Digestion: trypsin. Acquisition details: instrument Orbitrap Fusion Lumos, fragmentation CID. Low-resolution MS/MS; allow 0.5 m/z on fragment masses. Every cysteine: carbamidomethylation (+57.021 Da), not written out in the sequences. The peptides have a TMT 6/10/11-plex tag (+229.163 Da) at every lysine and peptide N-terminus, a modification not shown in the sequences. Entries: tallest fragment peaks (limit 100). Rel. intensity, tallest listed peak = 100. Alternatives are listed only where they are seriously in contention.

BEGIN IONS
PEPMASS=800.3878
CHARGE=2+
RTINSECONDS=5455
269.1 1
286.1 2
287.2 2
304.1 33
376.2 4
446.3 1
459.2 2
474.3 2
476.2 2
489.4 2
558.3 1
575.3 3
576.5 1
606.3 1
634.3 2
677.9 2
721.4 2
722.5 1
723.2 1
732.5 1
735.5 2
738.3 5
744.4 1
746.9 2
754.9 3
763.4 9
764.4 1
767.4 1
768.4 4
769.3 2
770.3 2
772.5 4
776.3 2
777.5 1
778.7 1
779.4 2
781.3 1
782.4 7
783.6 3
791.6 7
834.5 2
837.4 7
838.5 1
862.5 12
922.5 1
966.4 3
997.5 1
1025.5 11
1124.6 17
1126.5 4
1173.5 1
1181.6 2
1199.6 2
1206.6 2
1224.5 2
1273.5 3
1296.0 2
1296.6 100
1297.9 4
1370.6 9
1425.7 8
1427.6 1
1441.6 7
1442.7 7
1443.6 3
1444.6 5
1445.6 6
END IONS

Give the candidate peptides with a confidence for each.
PFCEVYVGDER [confident, 99%]

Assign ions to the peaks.
y2 = 304.1 | y4 = 476.2 | y5 = 575.3 | y6 = 738.3 | y7 = 837.4 | y8 = 966.4 | y9 = 1126.5 | y10 = 1273.5 | b2 = 474.3 | b3 = 634.3 | b4 = 763.4 | b5 = 862.5 | b6 = 1025.5 | b7 = 1124.6 | b8 = 1181.6 | b9 = 1296.6 | b10 = 1425.7 | y4-NH3 = 459.2 | a4 = 735.5 | p-H2O^2 = 791.6 | y5 M+1 = 576.5 | b4 M+1 = 764.4 | y7 M+1 = 838.5